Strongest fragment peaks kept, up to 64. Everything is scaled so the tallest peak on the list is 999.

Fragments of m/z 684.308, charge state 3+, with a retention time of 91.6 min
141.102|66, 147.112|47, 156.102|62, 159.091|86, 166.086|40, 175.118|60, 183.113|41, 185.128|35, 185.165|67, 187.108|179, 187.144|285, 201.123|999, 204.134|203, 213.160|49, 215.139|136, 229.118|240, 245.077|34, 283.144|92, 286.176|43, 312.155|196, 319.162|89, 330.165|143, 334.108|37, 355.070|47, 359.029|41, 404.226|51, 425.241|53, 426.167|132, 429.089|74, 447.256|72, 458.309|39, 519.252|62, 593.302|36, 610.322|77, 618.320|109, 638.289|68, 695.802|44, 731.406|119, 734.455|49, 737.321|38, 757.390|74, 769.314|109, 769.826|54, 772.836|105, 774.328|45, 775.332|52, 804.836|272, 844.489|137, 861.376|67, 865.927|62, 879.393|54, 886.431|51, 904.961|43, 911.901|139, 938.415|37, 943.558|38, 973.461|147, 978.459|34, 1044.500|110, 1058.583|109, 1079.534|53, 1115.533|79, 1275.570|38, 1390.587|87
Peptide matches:
- DITLAM(+15.99)DC(+57.02)AASEFYKDGK | near certain
PTMs: oxidation on M6 and carbamidomethylation on C8 | Elemental formula: C87H135N21O32S2 | Theoretical neutral mass: 2049.9023 Da | Bonds covered: 16 of 17 | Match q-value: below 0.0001 | Source protein: Enolase (eno, P0A6Q1)
Matched peaks: 201.123 a2, 187.144 int(IT-CO), 804.836 y14²⁺, 229.118 b2, 204.134 y2, 312.155 b3-H2O, 187.108 y2-NH3, 973.461 y8, 330.165 b3, 911.901 y16²⁺, 215.139 int(IT), 1044.500 y9, 769.314 y13²⁺, 772.836 y14-CH4SO²⁺, 319.162 y3, 1390.587 y12, 1115.533 y10, 610.322 y5, 757.390 y6, 447.256 y4, 638.289 y11²⁺, 861.376 y15²⁺, 425.241 b4-H2O, 886.431 y7, 147.112 y1, 695.802 y12²⁺, 286.176 int(TLA), 1275.570 y11, 737.321 y13-CH4SO²⁺, 334.108 int(AM(+15.99)D), 185.128 int(LA)
Apparently also in the isolation window: FYDVLLVDTAGR [z=2] - 175.118 y1, 404.226 y4, 426.167 b3, 519.252 y5, 618.320 y6, 731.406 y7, 844.489 y8, 943.558 y9, 1058.583 y10

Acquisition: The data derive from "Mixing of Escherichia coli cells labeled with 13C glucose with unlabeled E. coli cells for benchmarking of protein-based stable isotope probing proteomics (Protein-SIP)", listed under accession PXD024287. The analysed material came from Escherichia coli. Benchmark for protein-based stable isotope probing (Protein-SIP) algorithms. Escherichia coli was grown to near-complete labeling on M9 glucose in which 1% or 10% of the glucose was single-carbon (13C2) or fully labeled (13C1-6) 13C glucose, in triplicate cultures. Labeled cells were then mixed with unlabeled cells at fixed ratios (50% to 99% unlabeled) to test quantification of partial labeling. Conditions of this sample: strain: K-12; material: cell pellet; medium: M9 minimal medium with glucose. Cleavage enzyme: trypsin. Mass spectrometer: Q Exactive Plus. Fragmentation method: HCD.